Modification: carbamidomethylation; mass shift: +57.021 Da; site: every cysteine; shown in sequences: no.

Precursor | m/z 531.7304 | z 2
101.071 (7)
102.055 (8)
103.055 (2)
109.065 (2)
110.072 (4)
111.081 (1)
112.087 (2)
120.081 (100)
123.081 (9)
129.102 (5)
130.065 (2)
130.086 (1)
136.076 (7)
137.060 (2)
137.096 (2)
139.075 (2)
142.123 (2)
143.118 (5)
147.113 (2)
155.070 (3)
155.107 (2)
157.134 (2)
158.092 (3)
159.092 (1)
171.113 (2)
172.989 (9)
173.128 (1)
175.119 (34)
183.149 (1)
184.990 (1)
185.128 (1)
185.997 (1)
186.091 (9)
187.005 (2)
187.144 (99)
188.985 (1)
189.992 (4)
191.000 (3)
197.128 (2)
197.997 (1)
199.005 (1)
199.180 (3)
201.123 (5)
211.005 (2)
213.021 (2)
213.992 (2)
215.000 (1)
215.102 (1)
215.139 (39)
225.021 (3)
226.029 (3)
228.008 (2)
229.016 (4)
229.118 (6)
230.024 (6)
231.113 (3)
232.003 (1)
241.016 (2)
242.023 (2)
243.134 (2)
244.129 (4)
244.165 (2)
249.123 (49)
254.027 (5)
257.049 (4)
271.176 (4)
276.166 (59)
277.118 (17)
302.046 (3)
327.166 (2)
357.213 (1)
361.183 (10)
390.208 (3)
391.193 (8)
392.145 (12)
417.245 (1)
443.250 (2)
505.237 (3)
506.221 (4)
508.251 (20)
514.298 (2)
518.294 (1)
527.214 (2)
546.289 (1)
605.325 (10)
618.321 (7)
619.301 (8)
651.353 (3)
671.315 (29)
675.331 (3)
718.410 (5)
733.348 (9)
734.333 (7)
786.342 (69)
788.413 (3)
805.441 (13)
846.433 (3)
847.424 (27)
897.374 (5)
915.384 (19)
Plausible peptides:
1. FEDYFADR - 99%
Calculated mass: 1061.4454 Da | Precursor mass error: +0.8 ppm | Neutral mass: 1061.446 Da
Peak assignments:
175.12: y1
361.18: y3
508.25: y4
671.32: y5
786.34: y6
915.38: y7
277.12: b2
392.15: b3
158.09: y1-NH3
897.37: y7-H2O
249.12: a2
102.06: Imm-E
112.09: Imm-R-NH3
120.08: Imm-F
136.08: Imm-Y

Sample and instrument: Sample species: Nicotiana benthamiana. Proteolysis: trypsin. Fragment peaks have been charge-reduced to 1+ wherever their charge could be determined.